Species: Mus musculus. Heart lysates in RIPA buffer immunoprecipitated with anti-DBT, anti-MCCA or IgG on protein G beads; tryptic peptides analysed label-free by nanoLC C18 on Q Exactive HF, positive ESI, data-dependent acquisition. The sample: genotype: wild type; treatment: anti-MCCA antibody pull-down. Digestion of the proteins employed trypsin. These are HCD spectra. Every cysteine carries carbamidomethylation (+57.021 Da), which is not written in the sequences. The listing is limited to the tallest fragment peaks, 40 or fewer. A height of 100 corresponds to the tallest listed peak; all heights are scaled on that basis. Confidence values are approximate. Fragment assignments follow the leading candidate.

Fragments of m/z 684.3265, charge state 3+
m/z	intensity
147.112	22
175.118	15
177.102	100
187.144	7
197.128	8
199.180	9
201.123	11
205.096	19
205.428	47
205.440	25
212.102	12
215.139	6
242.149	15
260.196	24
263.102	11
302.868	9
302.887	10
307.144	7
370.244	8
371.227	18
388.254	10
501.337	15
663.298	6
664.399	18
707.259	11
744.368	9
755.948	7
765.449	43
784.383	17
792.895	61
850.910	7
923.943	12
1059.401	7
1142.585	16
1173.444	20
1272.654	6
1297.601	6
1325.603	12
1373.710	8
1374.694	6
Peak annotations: 147.11 y1, 260.20 y2, 388.25 y3, 501.34 y4, 664.40 y5, 765.45 y6, 744.37 y12²⁺, 792.90 y13²⁺, 923.94 y15²⁺, 205.10 b2, 1059.40 b9, 1173.44 b10, 370.24 y3-H2O, 371.23 y3-NH3, 784.38 y13-NH3²⁺, 177.10 a2, 187.14 internal LT-CO, 197.13 internal LT-H2O, 212.10 internal PN, 215.14 internal LT, 242.15 internal LQ, 263.10 internal FD, 707.26 internal PNTE[+21.9819]EN
Proposed peptide: GFFDPNTEENLTYLQLK, carrying a sodium ion in place of a proton (+21.982 Da) at an undetermined site [0.90]
Protein: Desmoplakin (Dsp, E9Q557); Residues: 2426-2442